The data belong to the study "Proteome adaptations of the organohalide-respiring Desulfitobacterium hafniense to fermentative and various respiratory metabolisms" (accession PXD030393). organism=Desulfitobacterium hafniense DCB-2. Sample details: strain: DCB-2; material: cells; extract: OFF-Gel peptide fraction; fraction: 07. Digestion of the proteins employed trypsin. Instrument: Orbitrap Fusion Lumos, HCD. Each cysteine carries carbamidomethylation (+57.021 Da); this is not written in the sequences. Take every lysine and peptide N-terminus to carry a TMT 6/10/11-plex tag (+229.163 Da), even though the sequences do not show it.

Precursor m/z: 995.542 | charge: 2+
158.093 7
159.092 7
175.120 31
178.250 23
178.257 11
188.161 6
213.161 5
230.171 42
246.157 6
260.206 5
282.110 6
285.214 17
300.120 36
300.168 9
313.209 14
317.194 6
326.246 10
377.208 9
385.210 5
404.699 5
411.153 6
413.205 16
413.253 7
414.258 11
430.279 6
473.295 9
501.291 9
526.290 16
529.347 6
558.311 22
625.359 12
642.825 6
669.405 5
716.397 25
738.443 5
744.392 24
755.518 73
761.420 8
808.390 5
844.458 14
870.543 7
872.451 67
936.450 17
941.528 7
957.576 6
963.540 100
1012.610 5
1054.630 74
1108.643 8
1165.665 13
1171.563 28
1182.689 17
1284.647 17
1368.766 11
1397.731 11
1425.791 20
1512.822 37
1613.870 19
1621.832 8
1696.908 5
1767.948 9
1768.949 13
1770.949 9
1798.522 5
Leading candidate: M(+15.99)TSGWQPSDLIVIAAR
Reliability: 0.99
Other contenders: none
PTMs: oxidation on M1; Chemical formula: C85[13C]4H145N22[15N]O26S; Calculated monoisotopic mass: 1989.0556 Da; Bond coverage: 14 of 15; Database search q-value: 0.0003; Protein match: Replicative DNA helicase (Dhaf_4929, B8G0I7); Position in protein: 193-208; Protein's organism: Desulfitobacterium hafniense; Precursor neutral mass: 1989.069 Da; Residues whose order the peaks leave open: none
Peak annotations: 158.093 (y1-NH3+) | 159.092 (Imm-W) | 175.120 (y1+) | 230.171 (intact tag) | 246.157 (y2+) | 282.110 (internal PSD-H2O) | 300.120 (internal PSD) | 300.168 (y3-NH3+) | 317.194 (y3+) | 326.246 (internal LIV) | 377.208 (b1+) | 413.205 (internal PSDL) | 413.253 (y4-NH3+) | 414.258 (b2-CH4SO+) | 430.279 (y4+) | 501.291 (b3-CH4SO+) | 526.290 (internal PSDLI) | 529.347 (y5+) | 558.311 (b4-CH4SO+) | 625.359 (internal PSDLIV) | 744.392 (b5-CH4SO+) | 755.518 (y7+) | 808.390 (b5+) | 870.543 (y8+) | 872.451 (b6-CH4SO+) | 936.450 (b6+) | 957.576 (y9+) | 963.540 (precursor-CH4SO++) | 1054.630 (y10+) | 1165.665 (y11-NH3+) | 1171.563 (b9-CH4SO+) | 1182.689 (y11+) | 1284.647 (b10-CH4SO+) | 1368.766 (y12+) | 1397.731 (b11-CH4SO+) | 1425.791 (y13+) | 1512.822 (y14+) | 1613.870 (y15+)